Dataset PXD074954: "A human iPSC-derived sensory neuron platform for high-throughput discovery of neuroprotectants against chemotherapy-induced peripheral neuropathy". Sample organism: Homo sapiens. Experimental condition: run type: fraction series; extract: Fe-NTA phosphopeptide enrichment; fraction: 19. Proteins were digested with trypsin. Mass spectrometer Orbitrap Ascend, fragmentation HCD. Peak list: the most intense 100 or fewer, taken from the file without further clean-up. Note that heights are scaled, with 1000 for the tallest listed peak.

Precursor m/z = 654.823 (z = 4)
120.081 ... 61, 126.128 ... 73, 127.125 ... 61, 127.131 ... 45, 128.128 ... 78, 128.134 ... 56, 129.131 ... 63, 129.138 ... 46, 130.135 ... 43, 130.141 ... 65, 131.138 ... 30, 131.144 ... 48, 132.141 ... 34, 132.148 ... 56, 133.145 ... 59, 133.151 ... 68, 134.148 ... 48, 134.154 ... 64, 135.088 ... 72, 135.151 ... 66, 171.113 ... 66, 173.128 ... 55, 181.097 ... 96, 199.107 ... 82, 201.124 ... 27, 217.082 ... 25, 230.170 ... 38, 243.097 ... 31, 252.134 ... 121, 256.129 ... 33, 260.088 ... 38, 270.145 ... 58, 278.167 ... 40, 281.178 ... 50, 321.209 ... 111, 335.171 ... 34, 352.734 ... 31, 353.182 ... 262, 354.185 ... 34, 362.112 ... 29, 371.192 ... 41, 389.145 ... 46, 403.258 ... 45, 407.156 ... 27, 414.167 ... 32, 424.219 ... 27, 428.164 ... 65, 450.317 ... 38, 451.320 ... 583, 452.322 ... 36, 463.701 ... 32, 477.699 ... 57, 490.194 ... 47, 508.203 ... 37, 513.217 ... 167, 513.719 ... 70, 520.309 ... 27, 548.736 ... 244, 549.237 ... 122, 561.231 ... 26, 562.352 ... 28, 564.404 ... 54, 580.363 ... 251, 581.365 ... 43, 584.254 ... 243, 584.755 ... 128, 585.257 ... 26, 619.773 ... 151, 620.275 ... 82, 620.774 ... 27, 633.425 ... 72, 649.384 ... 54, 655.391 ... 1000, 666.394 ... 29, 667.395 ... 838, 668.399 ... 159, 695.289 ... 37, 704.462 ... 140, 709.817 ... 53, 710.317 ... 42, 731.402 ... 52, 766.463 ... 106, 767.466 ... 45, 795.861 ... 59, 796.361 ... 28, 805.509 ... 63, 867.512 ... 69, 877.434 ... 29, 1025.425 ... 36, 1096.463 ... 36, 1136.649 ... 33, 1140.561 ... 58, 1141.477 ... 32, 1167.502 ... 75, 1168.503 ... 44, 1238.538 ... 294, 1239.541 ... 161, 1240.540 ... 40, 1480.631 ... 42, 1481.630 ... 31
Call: [+42.0106]-AEPPS[+79.9663]PVHC[+57.0215]VAAAAPTATVSEK[+304.2071]
Assignment confidence: highly likely, 90%
Bond coverage: 7 of 21
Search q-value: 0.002
Source protein: Lysine-specific demethylase RSBN1L (RSBN1L, Q6PCB5)
Precursor neutral mass: 2615.263 Da
Interpreted peaks: 126.128: reporter, 127.125: reporter, 127.131: reporter, 128.128: reporter, 128.134: reporter, 129.131: reporter, 129.138: reporter, 130.135: reporter, 130.141: reporter, 131.138: reporter, 131.144: reporter, 132.141: reporter, 132.148: reporter, 133.145: reporter, 133.151: reporter, 134.148: reporter, 134.154: reporter, 135.151: reporter, 243.097: b2, 252.134: int. APT-H2O, 270.145: int. APT, 362.112: int. PPS[+79.9663], 371.192: int. PTAT, 451.320: y1, 452.322: y1 isotope, 562.352: y2-H2O, 580.363: y2, 581.365: y2 isotope, 649.384: y3-H2O, 667.395: y3, 668.399: y3 isotope, 695.289: int. PPS[+79.9663]PVH, 766.463: y4, 767.466: y4 isotope, 867.512: y5, 1136.649: y8, 1480.631: b14, 1481.630: b14 isotope